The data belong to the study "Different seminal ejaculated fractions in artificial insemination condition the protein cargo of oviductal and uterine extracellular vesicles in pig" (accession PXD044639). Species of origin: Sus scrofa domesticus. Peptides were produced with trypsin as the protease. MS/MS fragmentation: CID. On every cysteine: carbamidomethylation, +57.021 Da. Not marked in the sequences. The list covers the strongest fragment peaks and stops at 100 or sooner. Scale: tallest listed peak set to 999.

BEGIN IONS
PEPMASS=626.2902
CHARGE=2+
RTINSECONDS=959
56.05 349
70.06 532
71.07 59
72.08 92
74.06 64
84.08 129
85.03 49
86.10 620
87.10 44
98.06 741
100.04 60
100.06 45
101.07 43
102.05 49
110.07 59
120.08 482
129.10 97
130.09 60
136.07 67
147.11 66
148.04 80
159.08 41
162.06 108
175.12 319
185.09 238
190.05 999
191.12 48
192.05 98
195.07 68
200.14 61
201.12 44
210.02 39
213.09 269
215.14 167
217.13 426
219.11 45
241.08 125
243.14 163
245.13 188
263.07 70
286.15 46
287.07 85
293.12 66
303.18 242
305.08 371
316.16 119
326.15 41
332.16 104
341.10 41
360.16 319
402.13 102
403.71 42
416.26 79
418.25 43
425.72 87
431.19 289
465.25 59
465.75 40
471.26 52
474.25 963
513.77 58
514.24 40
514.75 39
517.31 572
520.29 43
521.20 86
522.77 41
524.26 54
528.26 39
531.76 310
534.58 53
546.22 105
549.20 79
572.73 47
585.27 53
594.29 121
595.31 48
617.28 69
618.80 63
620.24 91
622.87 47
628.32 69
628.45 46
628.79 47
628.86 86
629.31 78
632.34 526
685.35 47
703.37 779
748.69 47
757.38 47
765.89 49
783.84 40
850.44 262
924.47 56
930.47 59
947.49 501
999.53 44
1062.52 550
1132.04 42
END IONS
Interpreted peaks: [(175.12, "y1"), (303.18, "y2"), (416.26, "y3"), (517.31, "y4"), (632.34, "y5"), (703.37, "y6"), (850.44, "y7"), (425.72, "y7^2"), (947.49, "y8"), (474.25, "y8^2"), (1062.52, "y9"), (531.76, "y9^2"), (190.05, "b1"), (305.08, "b2"), (402.13, "b3"), (549.20, "b4"), (620.24, "b5"), (286.15, "y2-NH3"), (685.35, "y6-H2O"), (930.47, "y8-NH3"), (465.25, "y8-H2O^2"), (241.08, "b2-CH4SO"), (287.07, "b2-H2O"), (162.06, "a1"), (594.29, "p-CH4SO^2"), (617.28, "p-H2O^2"), (185.09, "internal-DP-CO"), (191.12, "internal-FA-CO"), (213.09, "internal-DP"), (215.14, "internal-TL"), (217.13, "internal-PF-CO"), (219.11, "internal-FA"), (245.13, "internal-PF"), (360.16, "internal-DPF"), (431.19, "internal-DPFA"), (70.06, "Imm-P"), (86.10, "Imm-L/I"), (120.08, "Imm-F"), (71.07, "Imm-P+i")]
Peptide call: [+42.0106]-M[+15.9949]DPFADTLQR (confidence 99%)
Modified residues: acetylation on the N-terminus and oxidation on M1 | Mass error: +4.6 ppm | Explained intensity: 71% | Observed mass: 1250.566 Da